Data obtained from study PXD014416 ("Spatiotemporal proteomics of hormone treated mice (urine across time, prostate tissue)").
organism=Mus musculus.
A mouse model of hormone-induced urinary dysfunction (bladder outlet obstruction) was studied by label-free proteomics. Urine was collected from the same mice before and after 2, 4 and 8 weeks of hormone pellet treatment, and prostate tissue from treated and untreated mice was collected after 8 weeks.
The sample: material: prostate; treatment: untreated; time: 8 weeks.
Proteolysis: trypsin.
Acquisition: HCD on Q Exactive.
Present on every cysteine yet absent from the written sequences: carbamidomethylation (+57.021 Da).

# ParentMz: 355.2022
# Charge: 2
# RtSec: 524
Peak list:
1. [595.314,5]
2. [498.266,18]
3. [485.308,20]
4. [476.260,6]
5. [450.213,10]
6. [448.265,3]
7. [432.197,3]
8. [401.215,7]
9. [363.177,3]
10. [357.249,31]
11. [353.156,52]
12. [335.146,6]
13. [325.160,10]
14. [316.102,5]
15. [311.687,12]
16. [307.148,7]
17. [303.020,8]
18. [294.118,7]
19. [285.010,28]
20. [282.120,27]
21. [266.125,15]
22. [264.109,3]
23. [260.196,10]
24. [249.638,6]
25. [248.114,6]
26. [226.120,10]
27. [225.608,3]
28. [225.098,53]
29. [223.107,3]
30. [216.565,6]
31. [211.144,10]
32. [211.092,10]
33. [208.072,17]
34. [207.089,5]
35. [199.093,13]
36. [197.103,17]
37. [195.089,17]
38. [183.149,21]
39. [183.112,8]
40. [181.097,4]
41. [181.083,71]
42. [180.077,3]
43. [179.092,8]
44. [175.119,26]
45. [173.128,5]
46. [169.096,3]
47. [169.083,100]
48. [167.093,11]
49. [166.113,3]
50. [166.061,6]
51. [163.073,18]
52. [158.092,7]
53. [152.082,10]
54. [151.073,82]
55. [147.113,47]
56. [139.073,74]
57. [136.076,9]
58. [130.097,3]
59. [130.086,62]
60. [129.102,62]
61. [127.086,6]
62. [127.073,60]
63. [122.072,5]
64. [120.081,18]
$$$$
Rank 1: SHGAPLK
Assignment confidence: firm
Runners-up: n/a
Formula: C31H52N10O9
Calculated monoisotopic mass: 708.3919 Da
Error: -2.9 ppm
Intensity explained: 38%
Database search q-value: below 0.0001
Measured neutral mass: 708.390 Da
Residues whose order the peaks leave open: none
Explained peaks: 129.102 [y1-H2O], 130.086 [y1-NH3], 147.113 [y1], 197.103 [a2], 207.089 [b2-H2O], 225.098 [b2], 225.608 [b5 2+], 226.120 [internal GAP], 260.196 [y2], 264.109 [b3-H2O], 266.125 [internal HGA], 282.120 [b3], 311.687 [y6 2+], 325.160 [a4], 335.146 [b4-H2O], 353.156 [b4], 357.249 [y3], 363.177 [internal HGAP], 432.197 [b5-H2O], 450.213 [b5], 485.308 [y5]